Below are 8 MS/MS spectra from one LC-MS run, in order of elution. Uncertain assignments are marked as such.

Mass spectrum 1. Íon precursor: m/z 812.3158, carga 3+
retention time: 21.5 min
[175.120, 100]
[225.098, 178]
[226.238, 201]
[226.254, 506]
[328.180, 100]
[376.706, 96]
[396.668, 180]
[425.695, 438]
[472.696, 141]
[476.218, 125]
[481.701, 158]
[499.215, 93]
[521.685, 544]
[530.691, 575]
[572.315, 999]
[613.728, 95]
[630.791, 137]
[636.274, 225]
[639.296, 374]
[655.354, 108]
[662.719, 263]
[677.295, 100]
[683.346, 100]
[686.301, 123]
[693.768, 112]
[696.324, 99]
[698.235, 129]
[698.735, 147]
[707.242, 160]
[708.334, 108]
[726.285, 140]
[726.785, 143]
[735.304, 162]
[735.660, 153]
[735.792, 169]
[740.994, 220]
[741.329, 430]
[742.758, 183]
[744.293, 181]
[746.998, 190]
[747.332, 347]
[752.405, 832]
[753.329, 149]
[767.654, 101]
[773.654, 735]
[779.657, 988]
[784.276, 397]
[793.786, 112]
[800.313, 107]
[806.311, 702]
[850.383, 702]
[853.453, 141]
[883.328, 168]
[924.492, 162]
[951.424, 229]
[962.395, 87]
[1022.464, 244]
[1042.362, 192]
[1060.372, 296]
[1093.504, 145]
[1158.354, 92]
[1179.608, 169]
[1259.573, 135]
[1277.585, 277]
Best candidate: HSHHHS(+79.97)SST(+79.97)PSAATPT(+79.97)PTAGAR
Match confidence: very low, 30%
Close rivals: HSHHHS(+79.97)SS(+79.97)TPSAATPT(+79.97)PTAGAR - very low, 20%; HSHHHSS(+79.97)ST(+79.97)PSAATPT(+79.97)PTAGAR - very low, 15%; HSHHHS(+79.97)S(+79.97)STPSAATPT(+79.97)PTAGAR - very low, 15%
The fragments leave the site open.
Matched peaks for the leading candidate: 175.120 (y1), 225.098 (b2), 328.180 (y7-H3PO4²⁺), 376.706 (y8-H3PO4²⁺), 396.668 (b7-H3PO4²⁺), 425.695 (y8²⁺), 476.218 (y9²⁺), 499.215 (b4), 530.691 (b9-H3PO4²⁺), 572.315 (y6), 630.791 (y13-NH3²⁺), 636.274 (b5), 639.296 (y13²⁺), 655.354 (y7-H3PO4), 662.719 (b11-H2O²⁺), 693.768 (b13-H3PO4²⁺), 698.235 (b12-H2O²⁺), 698.735 (b12-H2O²⁺+i), 707.242 (b12²⁺), 742.758 (b13²⁺), 744.293 (b14-H3PO4²⁺), 752.405 (y8-H3PO4), 753.329 (y7), 779.657 (parent-H3PO4³⁺), 784.276 (b14-H2O²⁺), 806.311 (parent-H2O³⁺), 850.383 (y8), 853.453 (y9-H3PO4), 883.328 (b16-H3PO4²⁺), 924.492 (y10-H3PO4), 951.424 (y9), 1022.464 (y10), 1060.372 (b9-H3PO4), 1093.504 (y11), 1158.354 (b9), 1179.608 (y13-H3PO4), 1259.573 (y13-H2O), 1277.585 (y13)

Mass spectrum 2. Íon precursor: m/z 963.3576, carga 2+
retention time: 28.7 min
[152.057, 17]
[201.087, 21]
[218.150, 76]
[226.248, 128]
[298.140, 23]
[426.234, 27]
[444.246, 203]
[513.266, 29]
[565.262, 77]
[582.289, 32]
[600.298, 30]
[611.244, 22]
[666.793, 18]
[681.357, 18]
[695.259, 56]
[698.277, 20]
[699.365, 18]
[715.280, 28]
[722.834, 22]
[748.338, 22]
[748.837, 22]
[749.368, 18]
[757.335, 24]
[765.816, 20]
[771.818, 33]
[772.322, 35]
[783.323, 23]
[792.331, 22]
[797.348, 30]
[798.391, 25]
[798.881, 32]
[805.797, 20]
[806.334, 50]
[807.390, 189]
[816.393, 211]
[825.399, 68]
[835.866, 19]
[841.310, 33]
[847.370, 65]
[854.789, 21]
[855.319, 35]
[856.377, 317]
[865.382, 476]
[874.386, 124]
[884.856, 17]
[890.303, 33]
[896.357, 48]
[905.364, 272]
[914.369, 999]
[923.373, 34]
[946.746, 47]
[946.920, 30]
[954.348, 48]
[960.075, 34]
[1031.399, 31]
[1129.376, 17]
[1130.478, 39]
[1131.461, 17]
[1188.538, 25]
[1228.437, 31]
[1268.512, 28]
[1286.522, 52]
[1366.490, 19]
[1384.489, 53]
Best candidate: SES(+79.97)LGHRS(+79.97)DVSS(+79.97)PEAK
Match confidence: very high, 98%
Modifications: phosphorylation on S3, phosphorylation on S8 and phosphorylation on S12 | Formula: C68H115N22O37P3 | Precursor mass error: +0.0 ppm
Matched peaks: 201.087 (int(EA)), 218.150 (y2), 298.140 (int(PEA)), 426.234 (y4-H2O), 444.246 (y4), 513.266 (y5-H3PO4), 600.298 (y6-H3PO4), 611.244 (y5), 698.277 (y6), 699.365 (y7-H3PO4), 715.280 (y12²⁺), 722.834 (y13-H3PO4²⁺), 749.368 (b7-H3PO4), 771.818 (y13²⁺), 772.322 (y13²⁺+i), 797.348 (y7), 805.797 (b14-H3PO4²⁺), 806.334 (y14-H3PO4²⁺), 841.310 (b15-H3PO4²⁺), 854.789 (b14²⁺), 855.319 (y14²⁺), 890.303 (b15²⁺), 914.369 (parent-H3PO4²⁺), 954.348 (parent-H2O²⁺), 1031.399 (b9-H3PO4), 1129.376 (b9), 1130.478 (b10-H3PO4), 1228.437 (b10), 1384.489 (b12-H3PO4)

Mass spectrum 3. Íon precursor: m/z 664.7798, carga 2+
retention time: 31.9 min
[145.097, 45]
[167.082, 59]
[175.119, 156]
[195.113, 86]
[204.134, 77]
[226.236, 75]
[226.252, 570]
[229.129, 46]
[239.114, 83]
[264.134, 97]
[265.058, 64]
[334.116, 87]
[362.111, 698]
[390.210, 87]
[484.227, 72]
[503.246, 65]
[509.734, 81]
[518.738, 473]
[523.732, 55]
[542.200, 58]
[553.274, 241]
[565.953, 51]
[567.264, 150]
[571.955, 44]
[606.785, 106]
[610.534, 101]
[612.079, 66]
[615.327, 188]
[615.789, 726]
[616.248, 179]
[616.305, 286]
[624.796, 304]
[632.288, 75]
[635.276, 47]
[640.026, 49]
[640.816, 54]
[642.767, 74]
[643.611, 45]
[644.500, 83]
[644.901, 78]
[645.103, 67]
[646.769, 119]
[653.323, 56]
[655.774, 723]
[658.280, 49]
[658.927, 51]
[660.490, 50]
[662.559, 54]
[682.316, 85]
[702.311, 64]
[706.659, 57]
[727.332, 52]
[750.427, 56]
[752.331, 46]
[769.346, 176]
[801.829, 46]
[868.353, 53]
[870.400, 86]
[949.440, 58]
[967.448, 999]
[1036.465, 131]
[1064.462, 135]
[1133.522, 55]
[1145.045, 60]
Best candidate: PPS(+79.97)PTSEYGSAR
Match confidence: very high, 99%
Modifications: phosphorylation on S3 | Formula: C53H82N15O23P | Precursor mass error: +0.4 ppm
Matched peaks: 175.119 (y1), 195.113 (b2), 229.129 (y2-NH3), 264.134 (b3-H3PO4), 265.058 (int(PS(+79.97))), 334.116 (a3), 362.111 (b3), 390.210 (y4), 484.227 (y9²⁺), 518.738 (y10-H3PO4²⁺), 542.200 (b5-H2O), 553.274 (y5), 567.264 (y11-H3PO4²⁺), 615.789 (parent-H3PO4²⁺), 616.248 (y11²⁺), 655.774 (parent-H2O²⁺), 682.316 (y6), 769.346 (y7), 870.400 (y8), 949.440 (y9-H2O), 967.448 (y9), 1036.465 (y10-H3PO4), 1133.522 (y11-H3PO4)

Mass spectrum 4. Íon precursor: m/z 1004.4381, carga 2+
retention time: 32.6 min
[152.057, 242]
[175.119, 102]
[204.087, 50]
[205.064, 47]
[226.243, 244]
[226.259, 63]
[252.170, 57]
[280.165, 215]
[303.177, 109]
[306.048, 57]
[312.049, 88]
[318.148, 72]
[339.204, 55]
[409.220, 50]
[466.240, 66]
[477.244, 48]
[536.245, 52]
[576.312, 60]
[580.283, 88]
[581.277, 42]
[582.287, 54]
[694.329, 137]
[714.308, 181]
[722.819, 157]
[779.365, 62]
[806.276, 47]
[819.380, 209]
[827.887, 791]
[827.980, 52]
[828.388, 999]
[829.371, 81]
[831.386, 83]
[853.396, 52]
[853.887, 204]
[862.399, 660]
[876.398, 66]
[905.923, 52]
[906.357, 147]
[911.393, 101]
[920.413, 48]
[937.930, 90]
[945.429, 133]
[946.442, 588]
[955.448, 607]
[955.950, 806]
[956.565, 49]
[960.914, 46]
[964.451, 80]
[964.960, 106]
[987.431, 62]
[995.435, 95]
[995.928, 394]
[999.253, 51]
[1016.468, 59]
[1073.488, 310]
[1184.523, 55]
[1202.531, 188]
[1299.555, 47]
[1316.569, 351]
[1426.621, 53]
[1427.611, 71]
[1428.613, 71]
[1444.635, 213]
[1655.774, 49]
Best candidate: VSS(+79.97)PLQNEGANHNNYGAR
Match confidence: very high, 98%
Modifications: phosphorylation on S3 | Formula: C79H123N28O32P | Precursor mass error: +1.0 ppm
Matched peaks: 175.119 (y1), 303.177 (y3), 339.204 (int(PLQ)), 466.240 (y4), 580.283 (y5), 582.287 (int(PLQNE)), 694.329 (y6), 714.308 (y13-NH3²⁺), 722.819 (y13²⁺), 779.365 (y14²⁺), 819.380 (y15-NH3²⁺), 827.887 (y15²⁺), 828.388 (y15²⁺+i), 831.386 (y7), 862.399 (y16-H3PO4²⁺), 905.923 (y17-H3PO4²⁺), 911.393 (y16²⁺), 945.429 (y8), 955.448 (parent-H3PO4²⁺), 955.950 (parent-H3PO4²⁺+i), 995.435 (parent-H2O²⁺), 995.928 (parent-NH3²⁺), 1016.468 (y9), 1073.488 (y10), 1184.523 (y11-H2O), 1202.531 (y11), 1299.555 (y12-NH3), 1316.569 (y12), 1426.621 (y13-H2O), 1427.611 (y13-NH3), 1428.613 (y13-NH3+i), 1444.635 (y13)

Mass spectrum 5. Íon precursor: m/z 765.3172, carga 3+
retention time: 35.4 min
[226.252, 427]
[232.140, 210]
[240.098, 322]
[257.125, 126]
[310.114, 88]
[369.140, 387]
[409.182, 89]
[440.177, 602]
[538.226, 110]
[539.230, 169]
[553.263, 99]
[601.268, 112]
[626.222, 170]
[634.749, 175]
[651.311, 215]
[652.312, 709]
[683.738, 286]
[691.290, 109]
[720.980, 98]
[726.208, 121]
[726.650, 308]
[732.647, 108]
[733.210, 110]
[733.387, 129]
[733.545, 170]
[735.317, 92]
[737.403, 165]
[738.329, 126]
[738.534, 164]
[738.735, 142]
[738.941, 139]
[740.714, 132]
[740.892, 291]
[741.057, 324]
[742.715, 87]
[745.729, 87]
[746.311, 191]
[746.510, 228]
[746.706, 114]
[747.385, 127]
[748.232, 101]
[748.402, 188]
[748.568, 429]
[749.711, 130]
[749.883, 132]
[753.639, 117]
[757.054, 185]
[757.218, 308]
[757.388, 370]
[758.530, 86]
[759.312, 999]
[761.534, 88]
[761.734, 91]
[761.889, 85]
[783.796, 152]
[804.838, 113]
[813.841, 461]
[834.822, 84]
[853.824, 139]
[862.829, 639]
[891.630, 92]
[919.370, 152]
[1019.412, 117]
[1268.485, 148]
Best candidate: QQEAIGTSIN(+0.98)GNDEHGS(+79.97)QDGR
Match confidence: high, 85%
Modifications: deamidation on N10 and phosphorylation on S17 | Formula: C86H137N30O42P | Precursor mass error: +2.3 ppm
Matched peaks: 232.140 (y2), 240.098 (b2-NH3), 257.125 (b2), 369.140 (b3-NH3), 440.177 (b4-NH3), 553.263 (b5-NH3), 601.268 (y6-H3PO4), 626.222 (y11²⁺), 634.749 (y12-H3PO4²⁺), 683.738 (y12²⁺), 691.290 (y13-H3PO4²⁺), 738.329 (y7-H3PO4), 759.312 (parent-H2O³⁺), 783.796 (y14²⁺), 813.841 (y16-H3PO4²⁺), 853.824 (y16-H2O²⁺), 862.829 (y16²⁺), 919.370 (y17²⁺), 1019.412 (y19²⁺), 1268.485 (y12-H3PO4)

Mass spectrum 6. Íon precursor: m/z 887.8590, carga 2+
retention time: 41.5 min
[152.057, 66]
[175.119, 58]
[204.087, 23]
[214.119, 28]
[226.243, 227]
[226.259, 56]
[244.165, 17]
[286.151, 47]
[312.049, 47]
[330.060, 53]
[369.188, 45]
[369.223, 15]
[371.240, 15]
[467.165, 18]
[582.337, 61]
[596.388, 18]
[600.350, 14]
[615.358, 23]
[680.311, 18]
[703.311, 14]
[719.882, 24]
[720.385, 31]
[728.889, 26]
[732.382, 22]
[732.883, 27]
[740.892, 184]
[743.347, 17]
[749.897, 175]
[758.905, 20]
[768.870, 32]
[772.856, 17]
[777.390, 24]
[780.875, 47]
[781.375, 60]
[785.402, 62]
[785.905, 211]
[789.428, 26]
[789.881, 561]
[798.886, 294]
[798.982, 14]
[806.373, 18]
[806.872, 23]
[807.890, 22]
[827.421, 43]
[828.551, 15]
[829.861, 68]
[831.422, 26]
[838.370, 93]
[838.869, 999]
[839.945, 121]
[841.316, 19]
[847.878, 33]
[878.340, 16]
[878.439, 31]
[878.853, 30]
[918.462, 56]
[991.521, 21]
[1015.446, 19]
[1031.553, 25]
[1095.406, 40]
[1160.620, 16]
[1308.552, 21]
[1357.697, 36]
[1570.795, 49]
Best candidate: RET(+79.97)GFS(+79.97)TRPS(+79.97)LQR
Match confidence: low, 45%
Close rivals: RET(+79.97)GFST(+79.97)RPS(+79.97)LQR - very low, 15%
The fragments leave the site open.
Matched peaks for the leading candidate: 175.119 (y1), 286.151 (b2), 369.188 (b3-H3PO4), 467.165 (b3), 582.337 (y5-H3PO4), 680.311 (y5), 838.869 (parent-H3PO4²⁺), 878.853 (parent-H2O²⁺), 1095.406 (b8), 1308.552 (y10)

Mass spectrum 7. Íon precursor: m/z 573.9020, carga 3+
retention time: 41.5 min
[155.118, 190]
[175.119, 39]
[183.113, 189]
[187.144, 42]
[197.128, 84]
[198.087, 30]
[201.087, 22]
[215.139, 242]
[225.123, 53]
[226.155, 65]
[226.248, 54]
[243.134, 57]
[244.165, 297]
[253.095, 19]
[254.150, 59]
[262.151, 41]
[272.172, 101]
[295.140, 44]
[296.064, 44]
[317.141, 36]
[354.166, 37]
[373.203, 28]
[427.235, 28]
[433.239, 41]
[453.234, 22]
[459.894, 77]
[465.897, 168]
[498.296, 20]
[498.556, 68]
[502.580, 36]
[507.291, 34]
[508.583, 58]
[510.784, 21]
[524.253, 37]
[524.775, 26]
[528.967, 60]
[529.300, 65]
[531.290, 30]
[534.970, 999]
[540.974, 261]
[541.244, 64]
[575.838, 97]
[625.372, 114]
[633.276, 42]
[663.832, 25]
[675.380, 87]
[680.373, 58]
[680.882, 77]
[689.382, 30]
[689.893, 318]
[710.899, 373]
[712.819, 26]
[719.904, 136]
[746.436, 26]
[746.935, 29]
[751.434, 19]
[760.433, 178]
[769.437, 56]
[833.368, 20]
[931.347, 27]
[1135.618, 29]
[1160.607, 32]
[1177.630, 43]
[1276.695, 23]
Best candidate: GAS(+79.97)PQAIS(+79.97)SKPPS(+79.97)PR
Match confidence: very low, 30%
Close rivals: GAS(+79.97)PQAISS(+79.97)KPPS(+79.97)PR - very low, 25%
The fragments leave the site open.
Matched peaks for the leading candidate: 175.119 (y1), 198.087 (b3-H3PO4), 272.172 (y2), 295.140 (b4-H3PO4), 296.064 (b3), 317.141 (y5²⁺), 541.244 (parent-H3PO4³⁺), 633.276 (y5), 663.832 (y12-H3PO4²⁺), 712.819 (y12²⁺)

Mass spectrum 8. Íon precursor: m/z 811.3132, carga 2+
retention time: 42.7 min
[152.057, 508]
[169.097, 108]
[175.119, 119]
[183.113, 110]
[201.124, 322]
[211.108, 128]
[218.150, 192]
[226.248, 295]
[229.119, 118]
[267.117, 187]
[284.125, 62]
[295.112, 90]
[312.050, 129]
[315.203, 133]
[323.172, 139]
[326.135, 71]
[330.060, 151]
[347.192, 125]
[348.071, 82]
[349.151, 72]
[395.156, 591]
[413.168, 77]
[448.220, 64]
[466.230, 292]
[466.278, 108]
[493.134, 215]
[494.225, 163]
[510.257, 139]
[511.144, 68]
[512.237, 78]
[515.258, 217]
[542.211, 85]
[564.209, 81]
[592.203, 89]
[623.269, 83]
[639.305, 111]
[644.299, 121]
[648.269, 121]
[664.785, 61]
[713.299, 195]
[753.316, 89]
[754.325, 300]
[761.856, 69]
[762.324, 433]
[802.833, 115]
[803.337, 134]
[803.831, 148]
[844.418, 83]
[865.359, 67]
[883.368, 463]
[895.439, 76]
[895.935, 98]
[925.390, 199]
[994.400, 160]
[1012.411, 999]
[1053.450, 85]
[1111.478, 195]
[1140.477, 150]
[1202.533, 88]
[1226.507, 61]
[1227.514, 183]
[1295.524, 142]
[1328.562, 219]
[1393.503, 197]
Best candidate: EVS(+79.97)DVEEDEYEAK
Match confidence: very high, 99%
Modifications: phosphorylation on S3 | Formula: C64H97N14O33P | Precursor mass error: +2.4 ppm
Matched peaks: 201.124 (a2), 211.108 (b2-H2O), 218.150 (y2), 229.119 (b2), 347.192 (y3), 413.168 (b4-H3PO4), 493.134 (b4-H2O), 510.257 (y4), 511.144 (b4), 512.237 (b5-H3PO4), 592.203 (b5-H2O), 639.305 (y5), 648.269 (y11-H3PO4²⁺), 754.325 (y6), 762.324 (parent-H3PO4²⁺), 865.359 (y7-H2O), 883.368 (y7), 994.400 (y8-H2O), 1012.411 (y8), 1111.478 (y9), 1226.507 (y10), 1295.524 (y11-H3PO4), 1393.503 (y11)

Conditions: Sample: Arabidopsis thaliana. The sample was digested using trypsin. MS2 spectra: HCD, acquired on Q Exactive.